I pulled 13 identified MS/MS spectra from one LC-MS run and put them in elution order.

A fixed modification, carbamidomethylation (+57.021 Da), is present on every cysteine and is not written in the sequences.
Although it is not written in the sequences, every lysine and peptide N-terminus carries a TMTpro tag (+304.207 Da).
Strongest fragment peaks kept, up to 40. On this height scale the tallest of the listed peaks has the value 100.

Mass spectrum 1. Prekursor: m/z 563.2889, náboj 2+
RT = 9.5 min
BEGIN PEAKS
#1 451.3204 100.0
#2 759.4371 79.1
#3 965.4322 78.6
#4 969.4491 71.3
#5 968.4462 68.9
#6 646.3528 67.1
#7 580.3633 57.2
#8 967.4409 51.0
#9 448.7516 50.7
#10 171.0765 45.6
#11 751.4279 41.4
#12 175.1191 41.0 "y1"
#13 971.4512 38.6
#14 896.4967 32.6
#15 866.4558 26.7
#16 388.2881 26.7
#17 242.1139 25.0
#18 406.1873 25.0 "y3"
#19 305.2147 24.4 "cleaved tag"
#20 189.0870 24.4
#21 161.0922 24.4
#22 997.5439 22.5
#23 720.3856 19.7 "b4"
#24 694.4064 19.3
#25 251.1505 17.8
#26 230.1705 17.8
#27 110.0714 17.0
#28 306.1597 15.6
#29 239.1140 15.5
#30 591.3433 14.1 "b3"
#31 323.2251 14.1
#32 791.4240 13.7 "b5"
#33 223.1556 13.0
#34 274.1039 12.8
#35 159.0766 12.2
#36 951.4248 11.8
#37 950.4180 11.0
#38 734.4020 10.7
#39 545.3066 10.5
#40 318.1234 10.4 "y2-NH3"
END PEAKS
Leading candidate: SQAEACR 0.90
Calculated monoisotopic mass: 1124.5569 Da; Organism: Mus musculus; Measured neutral mass: 1124.563 Da

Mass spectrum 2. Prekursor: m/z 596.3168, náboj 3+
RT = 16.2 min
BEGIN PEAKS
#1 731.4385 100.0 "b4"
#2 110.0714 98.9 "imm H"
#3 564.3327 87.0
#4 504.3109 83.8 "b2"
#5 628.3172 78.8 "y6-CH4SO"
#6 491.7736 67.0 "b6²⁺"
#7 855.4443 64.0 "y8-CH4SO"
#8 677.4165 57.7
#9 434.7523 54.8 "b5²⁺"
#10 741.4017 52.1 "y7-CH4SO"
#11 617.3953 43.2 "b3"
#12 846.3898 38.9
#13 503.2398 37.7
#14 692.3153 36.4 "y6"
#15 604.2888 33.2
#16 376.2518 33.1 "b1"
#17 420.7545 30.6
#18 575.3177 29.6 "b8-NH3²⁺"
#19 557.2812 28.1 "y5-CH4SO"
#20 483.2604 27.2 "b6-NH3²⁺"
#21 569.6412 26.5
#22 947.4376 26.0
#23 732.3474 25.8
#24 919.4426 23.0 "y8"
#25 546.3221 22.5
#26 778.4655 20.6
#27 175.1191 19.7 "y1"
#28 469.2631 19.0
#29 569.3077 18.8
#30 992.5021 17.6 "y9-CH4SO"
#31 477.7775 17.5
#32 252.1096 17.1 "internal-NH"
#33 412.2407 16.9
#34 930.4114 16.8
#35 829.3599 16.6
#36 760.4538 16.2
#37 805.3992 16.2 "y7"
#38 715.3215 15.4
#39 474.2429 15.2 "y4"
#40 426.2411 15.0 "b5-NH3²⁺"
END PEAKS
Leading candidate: AQINHNIAM(+15.99)QNGR 0.99
Calculated monoisotopic mass: 1785.9229 Da; Organism: Mus musculus; Measured neutral mass: 1785.929 Da

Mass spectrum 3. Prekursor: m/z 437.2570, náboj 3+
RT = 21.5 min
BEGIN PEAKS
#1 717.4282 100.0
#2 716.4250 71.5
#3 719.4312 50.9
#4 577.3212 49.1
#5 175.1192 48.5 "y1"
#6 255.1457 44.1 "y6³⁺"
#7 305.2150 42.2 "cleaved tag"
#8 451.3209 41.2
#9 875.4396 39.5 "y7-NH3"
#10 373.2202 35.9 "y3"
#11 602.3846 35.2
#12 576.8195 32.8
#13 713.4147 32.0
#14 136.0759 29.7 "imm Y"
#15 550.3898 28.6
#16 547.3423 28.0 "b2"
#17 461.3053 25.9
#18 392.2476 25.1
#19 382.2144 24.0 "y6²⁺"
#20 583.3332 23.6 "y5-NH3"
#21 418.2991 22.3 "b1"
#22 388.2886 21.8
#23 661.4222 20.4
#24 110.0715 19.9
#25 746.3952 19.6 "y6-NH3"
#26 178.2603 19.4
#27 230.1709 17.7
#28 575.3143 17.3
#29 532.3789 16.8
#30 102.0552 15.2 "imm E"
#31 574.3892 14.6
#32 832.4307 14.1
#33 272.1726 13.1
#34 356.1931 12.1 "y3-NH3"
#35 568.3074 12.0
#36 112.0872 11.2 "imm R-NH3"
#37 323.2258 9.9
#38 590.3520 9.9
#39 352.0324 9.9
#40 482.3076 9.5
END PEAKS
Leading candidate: IEYARPTR 0.98
Calculated monoisotopic mass: 1308.7475 Da; Organism: Mus musculus; Measured neutral mass: 1308.749 Da

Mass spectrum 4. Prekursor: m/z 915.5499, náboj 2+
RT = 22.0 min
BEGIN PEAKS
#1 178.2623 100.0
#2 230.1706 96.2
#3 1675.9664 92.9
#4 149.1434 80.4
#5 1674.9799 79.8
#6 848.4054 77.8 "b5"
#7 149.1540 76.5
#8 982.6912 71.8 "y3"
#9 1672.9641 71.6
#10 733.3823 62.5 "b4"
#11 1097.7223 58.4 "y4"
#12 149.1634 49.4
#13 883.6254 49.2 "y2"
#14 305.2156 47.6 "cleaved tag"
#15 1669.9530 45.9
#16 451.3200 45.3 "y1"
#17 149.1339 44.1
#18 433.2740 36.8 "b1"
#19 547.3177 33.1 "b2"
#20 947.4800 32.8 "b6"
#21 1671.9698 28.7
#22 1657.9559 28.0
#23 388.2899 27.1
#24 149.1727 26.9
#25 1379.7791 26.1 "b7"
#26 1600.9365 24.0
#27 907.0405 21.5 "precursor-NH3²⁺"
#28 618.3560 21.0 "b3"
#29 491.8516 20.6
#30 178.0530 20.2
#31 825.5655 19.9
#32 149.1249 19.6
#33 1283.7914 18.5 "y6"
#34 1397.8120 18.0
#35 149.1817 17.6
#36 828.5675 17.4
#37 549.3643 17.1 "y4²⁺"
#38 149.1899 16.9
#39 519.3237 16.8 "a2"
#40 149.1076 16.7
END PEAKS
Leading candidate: QNADDVKK 0.99
Calculated monoisotopic mass: 1829.0828 Da; Organism: Mus musculus; Measured neutral mass: 1829.085 Da

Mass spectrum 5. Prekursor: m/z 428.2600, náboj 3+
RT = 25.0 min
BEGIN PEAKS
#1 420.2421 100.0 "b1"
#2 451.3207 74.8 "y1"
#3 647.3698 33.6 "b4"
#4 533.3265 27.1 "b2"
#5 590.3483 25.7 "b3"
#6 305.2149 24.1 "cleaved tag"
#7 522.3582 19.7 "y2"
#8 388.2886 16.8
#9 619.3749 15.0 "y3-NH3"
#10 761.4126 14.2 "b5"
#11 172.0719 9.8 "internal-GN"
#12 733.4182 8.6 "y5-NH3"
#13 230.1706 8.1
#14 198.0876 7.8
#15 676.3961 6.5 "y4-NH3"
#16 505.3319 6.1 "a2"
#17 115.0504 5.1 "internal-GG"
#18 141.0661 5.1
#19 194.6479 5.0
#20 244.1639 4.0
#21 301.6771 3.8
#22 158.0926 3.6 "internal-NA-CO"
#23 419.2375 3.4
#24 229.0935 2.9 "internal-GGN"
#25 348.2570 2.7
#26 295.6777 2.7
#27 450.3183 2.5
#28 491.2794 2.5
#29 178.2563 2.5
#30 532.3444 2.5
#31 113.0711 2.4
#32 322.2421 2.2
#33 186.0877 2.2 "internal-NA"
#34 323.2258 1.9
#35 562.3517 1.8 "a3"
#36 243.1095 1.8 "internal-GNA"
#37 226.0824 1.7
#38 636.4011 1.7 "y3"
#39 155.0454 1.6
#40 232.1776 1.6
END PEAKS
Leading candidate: DLGGNAK 0.99
Calculated monoisotopic mass: 1281.7538 Da; Organism: Mus musculus; Measured neutral mass: 1281.758 Da

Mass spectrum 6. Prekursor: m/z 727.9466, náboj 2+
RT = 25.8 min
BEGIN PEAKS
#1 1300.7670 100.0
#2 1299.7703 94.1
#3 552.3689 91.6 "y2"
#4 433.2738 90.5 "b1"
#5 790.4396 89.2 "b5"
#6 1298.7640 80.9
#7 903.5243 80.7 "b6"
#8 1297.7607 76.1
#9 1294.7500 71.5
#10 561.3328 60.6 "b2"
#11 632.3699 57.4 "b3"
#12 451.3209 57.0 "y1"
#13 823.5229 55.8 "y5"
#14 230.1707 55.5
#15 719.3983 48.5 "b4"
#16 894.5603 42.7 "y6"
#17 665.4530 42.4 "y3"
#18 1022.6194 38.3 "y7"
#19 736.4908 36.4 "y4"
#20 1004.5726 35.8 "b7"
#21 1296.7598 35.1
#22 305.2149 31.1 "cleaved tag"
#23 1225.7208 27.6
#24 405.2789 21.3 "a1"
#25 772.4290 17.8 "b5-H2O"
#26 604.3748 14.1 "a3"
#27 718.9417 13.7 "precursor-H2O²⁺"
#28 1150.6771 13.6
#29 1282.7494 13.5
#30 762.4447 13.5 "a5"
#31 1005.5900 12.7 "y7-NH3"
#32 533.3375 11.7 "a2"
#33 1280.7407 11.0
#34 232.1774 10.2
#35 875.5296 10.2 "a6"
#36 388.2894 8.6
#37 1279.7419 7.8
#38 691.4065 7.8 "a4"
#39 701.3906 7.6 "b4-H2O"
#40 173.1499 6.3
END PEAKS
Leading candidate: QQASAITK 0.99
Calculated monoisotopic mass: 1453.8750 Da; Organism: Mus musculus; Measured neutral mass: 1453.879 Da

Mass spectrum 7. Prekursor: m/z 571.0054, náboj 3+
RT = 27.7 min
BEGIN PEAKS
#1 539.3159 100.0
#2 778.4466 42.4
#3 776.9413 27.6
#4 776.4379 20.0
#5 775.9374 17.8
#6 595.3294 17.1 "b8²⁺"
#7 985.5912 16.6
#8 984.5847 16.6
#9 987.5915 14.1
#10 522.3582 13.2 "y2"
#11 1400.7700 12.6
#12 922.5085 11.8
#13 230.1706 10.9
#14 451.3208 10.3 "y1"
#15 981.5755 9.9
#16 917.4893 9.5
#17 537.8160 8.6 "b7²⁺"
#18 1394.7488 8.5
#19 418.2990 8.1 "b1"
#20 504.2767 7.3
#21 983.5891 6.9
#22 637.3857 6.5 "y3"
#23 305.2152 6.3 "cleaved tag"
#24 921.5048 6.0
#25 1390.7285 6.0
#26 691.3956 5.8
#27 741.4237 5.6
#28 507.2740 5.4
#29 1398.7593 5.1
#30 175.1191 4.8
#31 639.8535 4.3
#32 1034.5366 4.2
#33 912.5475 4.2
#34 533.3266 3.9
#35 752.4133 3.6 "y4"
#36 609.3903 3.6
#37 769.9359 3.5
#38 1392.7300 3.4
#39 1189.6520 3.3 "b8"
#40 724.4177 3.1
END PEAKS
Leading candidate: LQGTRVDDAK 0.90
Calculated monoisotopic mass: 1709.9921 Da; Organism: Mus musculus; Measured neutral mass: 1709.994 Da

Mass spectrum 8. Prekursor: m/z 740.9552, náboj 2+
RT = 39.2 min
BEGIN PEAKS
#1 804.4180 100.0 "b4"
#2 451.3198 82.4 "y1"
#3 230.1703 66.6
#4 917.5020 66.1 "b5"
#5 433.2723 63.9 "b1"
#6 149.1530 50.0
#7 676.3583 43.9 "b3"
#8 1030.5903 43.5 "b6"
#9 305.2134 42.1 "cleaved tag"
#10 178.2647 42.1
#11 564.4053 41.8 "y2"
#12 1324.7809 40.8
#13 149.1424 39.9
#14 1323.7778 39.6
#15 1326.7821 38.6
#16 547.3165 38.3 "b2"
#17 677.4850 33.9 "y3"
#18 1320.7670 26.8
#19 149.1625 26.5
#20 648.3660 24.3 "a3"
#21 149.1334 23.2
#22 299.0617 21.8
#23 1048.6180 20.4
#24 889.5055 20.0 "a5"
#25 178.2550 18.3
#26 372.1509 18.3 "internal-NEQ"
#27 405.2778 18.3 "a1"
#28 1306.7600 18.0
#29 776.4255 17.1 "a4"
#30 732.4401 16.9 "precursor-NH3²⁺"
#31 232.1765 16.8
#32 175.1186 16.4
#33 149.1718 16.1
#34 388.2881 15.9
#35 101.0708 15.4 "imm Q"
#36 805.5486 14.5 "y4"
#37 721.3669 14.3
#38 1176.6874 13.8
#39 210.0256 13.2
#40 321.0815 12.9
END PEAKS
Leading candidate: QNEQLLK 0.99
Calculated monoisotopic mass: 1479.8906 Da; Organism: Mus musculus; Measured neutral mass: 1479.896 Da

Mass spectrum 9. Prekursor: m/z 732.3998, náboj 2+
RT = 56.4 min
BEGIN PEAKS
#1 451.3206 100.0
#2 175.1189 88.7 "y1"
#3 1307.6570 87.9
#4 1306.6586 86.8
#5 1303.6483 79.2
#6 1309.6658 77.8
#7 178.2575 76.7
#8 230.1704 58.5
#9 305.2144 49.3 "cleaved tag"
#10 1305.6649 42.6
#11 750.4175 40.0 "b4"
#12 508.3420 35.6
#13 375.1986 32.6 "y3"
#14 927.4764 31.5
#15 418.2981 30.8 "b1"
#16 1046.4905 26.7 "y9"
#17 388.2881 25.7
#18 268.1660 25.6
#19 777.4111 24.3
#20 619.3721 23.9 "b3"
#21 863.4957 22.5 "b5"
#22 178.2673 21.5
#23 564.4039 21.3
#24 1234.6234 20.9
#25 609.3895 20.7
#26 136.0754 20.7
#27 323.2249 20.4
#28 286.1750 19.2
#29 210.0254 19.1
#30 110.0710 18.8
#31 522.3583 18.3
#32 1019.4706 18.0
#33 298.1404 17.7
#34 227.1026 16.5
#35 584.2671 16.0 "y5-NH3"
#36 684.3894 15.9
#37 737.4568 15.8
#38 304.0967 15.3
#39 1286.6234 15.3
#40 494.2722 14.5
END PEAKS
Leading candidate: LNSMLPEAER 0.99
Calculated monoisotopic mass: 1462.7775 Da; Organism: Mus musculus; Measured neutral mass: 1462.785 Da

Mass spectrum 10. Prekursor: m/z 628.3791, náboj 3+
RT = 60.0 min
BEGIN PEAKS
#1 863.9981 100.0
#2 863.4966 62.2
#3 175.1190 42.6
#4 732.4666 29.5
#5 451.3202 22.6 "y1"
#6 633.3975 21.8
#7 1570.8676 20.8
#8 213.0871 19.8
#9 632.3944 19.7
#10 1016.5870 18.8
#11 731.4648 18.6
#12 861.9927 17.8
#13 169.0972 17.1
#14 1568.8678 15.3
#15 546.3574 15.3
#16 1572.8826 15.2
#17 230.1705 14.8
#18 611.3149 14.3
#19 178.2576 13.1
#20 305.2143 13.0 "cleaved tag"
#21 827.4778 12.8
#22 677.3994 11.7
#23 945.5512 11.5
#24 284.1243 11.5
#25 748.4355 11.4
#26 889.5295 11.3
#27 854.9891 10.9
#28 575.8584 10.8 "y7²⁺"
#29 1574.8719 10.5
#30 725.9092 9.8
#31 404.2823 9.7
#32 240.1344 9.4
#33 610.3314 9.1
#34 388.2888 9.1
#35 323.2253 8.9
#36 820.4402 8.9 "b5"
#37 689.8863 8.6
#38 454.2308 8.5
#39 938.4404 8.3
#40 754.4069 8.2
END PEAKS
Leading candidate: GLEESITRLEK 0.90
Calculated monoisotopic mass: 1882.1021 Da; Organism: Mus musculus; Measured neutral mass: 1882.115 Da

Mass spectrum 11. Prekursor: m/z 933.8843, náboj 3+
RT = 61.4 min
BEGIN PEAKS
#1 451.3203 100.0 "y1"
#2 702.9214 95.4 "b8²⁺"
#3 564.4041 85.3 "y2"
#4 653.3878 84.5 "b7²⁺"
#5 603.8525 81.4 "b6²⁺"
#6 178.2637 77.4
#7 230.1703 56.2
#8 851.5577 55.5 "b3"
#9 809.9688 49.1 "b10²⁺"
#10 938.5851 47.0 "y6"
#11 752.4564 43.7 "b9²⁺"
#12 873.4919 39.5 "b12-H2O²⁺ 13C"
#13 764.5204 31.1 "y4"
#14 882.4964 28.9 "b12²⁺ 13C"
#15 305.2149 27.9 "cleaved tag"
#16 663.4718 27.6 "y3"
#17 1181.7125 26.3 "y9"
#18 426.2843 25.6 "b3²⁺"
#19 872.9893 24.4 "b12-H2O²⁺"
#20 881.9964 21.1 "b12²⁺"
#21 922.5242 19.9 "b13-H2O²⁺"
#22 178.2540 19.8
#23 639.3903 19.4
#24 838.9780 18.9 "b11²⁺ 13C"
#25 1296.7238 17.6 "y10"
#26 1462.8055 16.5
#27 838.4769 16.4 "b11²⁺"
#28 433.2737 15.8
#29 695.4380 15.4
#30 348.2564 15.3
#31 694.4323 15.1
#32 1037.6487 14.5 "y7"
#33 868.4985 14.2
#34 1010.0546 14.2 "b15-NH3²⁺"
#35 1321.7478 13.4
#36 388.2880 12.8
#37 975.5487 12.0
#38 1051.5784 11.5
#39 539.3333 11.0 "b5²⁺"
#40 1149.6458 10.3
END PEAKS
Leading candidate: GGKPEEVVVDGSVSSTVLK 0.99
Calculated monoisotopic mass: 2798.6211 Da; Organism: Mus musculus; Measured neutral mass: 2798.631 Da

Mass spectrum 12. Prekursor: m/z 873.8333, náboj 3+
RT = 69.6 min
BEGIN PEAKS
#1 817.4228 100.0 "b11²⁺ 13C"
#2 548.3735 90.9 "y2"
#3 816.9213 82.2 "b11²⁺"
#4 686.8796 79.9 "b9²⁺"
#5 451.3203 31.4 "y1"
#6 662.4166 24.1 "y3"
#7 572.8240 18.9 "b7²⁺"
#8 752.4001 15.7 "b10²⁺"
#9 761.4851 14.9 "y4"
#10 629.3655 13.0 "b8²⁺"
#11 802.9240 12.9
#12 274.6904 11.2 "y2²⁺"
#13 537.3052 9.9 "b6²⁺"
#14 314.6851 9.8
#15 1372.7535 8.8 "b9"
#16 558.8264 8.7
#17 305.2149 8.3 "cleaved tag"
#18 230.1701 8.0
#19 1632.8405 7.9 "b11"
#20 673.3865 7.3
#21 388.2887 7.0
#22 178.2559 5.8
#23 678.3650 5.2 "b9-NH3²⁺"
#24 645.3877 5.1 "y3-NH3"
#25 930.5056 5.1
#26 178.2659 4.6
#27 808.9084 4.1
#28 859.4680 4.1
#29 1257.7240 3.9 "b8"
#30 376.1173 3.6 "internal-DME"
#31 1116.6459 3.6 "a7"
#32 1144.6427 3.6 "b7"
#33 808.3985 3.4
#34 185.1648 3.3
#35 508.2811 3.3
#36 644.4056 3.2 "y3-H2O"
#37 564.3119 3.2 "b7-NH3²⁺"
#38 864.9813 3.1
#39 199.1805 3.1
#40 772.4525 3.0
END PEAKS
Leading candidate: RLQEQNAIDMEIIVNPK 0.99
Calculated monoisotopic mass: 2618.4711 Da; Organism: Mus musculus; Measured neutral mass: 2618.478 Da

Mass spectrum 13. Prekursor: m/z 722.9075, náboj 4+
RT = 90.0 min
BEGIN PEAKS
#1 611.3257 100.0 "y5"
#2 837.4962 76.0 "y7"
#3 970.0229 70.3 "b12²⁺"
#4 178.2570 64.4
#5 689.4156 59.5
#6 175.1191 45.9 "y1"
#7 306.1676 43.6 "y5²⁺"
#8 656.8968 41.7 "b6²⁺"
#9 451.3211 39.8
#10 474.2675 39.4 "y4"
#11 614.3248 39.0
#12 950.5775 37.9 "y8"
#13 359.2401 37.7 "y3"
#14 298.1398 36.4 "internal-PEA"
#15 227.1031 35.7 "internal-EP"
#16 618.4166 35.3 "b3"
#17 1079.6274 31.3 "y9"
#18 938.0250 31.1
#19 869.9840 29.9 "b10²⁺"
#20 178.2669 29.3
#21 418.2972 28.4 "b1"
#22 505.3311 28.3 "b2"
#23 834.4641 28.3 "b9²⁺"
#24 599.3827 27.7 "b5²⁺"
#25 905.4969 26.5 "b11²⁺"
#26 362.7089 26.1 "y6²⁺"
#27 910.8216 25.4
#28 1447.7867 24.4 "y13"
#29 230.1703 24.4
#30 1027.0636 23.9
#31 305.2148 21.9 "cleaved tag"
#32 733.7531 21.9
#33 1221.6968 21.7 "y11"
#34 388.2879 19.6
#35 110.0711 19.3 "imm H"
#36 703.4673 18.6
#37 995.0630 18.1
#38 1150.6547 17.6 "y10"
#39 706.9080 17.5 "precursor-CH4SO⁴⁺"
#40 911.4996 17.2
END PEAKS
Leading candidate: LSIM(+15.99)KDEPEAAELILHDALR 0.99
Calculated monoisotopic mass: 2887.5974 Da; Organism: Mus musculus; Measured neutral mass: 2887.601 Da

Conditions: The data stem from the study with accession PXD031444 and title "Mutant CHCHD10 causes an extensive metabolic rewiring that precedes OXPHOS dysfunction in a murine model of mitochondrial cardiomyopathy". The sample comes from Mus musculus. Recorded for this sample: material: heart. Proteolytic enzyme: trypsin. Setup: Orbitrap Fusion Lumos, HCD.